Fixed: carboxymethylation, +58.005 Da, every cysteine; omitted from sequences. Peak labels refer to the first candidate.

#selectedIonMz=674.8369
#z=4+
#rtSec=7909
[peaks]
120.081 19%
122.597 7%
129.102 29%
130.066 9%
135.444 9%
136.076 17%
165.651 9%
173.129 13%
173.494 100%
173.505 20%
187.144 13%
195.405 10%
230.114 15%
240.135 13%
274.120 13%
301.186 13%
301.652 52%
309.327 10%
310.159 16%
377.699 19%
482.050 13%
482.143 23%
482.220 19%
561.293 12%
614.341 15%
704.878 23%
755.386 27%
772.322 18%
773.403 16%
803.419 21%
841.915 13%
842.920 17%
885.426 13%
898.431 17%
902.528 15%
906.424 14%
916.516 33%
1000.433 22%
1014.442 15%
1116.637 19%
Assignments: y(4) at 561.293, y(6) +EL at 803.419, y(7) +L at 916.516, y(9) +SI at 1116.637, y(13)++ at 841.915, y(14)++ +E at 906.424, y(10)-NH3++ at 614.341, b(6)-NH3 at 755.386, b(6)-H2O++ at 377.699, imm(Y) at 136.076
Peptide: LKWENTLENCYQSILELEKER (highly likely)
Monoisotopic mass: 2695.3163 Da
Mass error: +0.8 ppm
Bonds covered: 6 of 20
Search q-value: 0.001
Source protein: Nostrin (NOSTRIN, Q8IVI9)
Protein positions: 199-219

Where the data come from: organism=Homo sapiens. Conditions of this sample: material: immortalized podocytes, streptavidin pulldown; treatment: BioID bait Cdc42; genotype: wild type. Enzyme: trypsin. Mass spectrometer: Orbitrap Fusion.